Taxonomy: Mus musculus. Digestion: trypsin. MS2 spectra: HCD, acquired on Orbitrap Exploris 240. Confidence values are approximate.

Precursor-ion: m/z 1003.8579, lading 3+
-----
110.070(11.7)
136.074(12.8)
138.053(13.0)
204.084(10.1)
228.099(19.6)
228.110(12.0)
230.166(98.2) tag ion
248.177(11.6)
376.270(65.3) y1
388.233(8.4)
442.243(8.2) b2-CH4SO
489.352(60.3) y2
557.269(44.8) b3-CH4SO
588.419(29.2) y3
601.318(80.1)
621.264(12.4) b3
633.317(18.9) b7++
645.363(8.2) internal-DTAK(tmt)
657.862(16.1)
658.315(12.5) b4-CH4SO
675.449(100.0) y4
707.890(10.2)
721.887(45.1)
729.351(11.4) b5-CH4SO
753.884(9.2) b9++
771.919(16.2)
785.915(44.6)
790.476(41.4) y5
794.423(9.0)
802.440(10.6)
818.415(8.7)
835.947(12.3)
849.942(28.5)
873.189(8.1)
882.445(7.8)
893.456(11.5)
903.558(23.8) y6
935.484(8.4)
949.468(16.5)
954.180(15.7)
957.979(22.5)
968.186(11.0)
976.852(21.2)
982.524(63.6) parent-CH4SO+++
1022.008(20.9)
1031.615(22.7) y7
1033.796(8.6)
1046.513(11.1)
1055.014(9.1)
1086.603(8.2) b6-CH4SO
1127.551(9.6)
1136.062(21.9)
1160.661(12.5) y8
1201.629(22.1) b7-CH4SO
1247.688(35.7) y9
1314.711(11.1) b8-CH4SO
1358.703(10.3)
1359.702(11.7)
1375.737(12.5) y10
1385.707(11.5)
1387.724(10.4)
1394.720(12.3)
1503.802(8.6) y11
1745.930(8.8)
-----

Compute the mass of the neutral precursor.
3008.552 Da, found by subtracting 1.00728 from the m/z and multiplying the difference by 3.

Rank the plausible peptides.
(tmt)-M(ox)EDTAK(tmt)DLQQQSEQLDSVLK(tmt) (0.99)

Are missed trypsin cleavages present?
The chain stayed uncut after K6, which makes 1.

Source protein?
Synaptosomal-associated protein 47 (Snap47, Q8R570), residues 133 to 152.

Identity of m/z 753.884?
The m/z 753.884 peak is b9++, meaning the first 9 residues (MEDTAKDLQ), charge 2+.

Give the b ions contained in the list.
b3, b7 and b9.